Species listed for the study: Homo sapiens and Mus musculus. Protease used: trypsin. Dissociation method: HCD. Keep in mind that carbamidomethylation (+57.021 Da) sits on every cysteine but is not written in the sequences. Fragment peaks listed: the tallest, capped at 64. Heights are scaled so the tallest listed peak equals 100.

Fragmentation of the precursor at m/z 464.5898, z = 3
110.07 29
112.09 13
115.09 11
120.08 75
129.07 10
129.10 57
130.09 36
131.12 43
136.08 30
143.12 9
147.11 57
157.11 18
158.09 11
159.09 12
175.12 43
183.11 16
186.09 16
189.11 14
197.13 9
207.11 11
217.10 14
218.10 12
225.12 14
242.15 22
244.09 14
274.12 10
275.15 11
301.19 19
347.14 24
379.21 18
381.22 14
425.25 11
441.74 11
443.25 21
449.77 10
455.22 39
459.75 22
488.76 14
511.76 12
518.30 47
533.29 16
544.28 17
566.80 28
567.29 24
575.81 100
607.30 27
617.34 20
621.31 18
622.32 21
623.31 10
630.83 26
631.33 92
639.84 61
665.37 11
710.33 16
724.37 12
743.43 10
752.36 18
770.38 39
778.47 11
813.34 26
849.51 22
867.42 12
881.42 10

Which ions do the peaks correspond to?
imm H	110.07
imm R-17	112.09
y1-18	129.10
y1-17	130.09
y1	147.11
imm W	159.09
b2-17	225.12
b2	242.15
internal QD	244.09
y3	381.22
y7^2	425.25
y8^2	518.30
y9-18^2	566.80
y9-17^2	567.29
y9^2	575.81
y10-18^2	630.83
y10-17^2	631.33
y10^2	639.84
y5	665.37
y6	778.47
y7	849.51

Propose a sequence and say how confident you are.
- LQDWALRQPHK | 0.99

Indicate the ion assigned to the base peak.
The peak at m/z 575.81 comes from y9^2, that is, the last 9 residues (DWALRQPHK), charge 2+.